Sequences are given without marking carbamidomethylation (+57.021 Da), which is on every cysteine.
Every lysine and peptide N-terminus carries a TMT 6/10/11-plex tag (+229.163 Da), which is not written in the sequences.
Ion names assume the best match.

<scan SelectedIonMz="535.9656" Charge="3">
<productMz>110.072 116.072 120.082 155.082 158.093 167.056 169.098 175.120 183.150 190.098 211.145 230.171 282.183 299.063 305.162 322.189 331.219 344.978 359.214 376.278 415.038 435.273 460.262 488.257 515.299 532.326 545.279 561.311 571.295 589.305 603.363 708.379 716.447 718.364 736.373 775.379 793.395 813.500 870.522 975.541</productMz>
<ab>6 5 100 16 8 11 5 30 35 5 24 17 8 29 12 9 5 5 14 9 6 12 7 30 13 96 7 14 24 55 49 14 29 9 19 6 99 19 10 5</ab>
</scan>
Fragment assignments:
120.082: imm(F)
155.082: internal-GP
158.093: y1-NH3
169.098: internal-AP
175.120: y1
183.150: internal-PL-CO
211.145: internal-PL
230.171: whole tag
282.183: internal-PLA
305.162: y2-NH3
322.189: y2
331.219: a1
359.214: b1
435.273: y3
460.262: a2
488.257: b2
515.299: y4-NH3
532.326: y4
561.311: a3
571.295: b3-H2O
589.305: b3
603.363: y5
708.379: a4
716.447: y6
718.364: b4-H2O
736.373: b4
775.379: b5-H2O
793.395: b5
813.500: y7
870.522: y8
Interpretation: EETFGPLAPLFR
P(correct): 99%
Monoisotopic mass: 1604.8765 Da; Precursor error: -1.0 ppm; Matched intensity: 90%; Cleavages seen: 11 of 11; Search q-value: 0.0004; Order taken from the database: none

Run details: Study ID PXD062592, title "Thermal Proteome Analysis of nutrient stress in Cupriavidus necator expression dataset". Source species: Cupriavidus necator H16. The study examines how Cupriavidus necator H16 responds to nitrogen limitation, which induces PHA bioplastic production. Cells were grown 48 h in minimal gluconate medium with full or limited ammonium. They were compared by expression proteomics and by TMT-labelled thermal proteome profiling of intact cells across a heat gradient. Experimental condition: strain: H16; material: cells. The proteins underwent trypsin digestion. MS/MS acquired on Q Exactive. Multiply charged fragments may be listed at their singly charged m/z, since the data were charge-deconvoluted.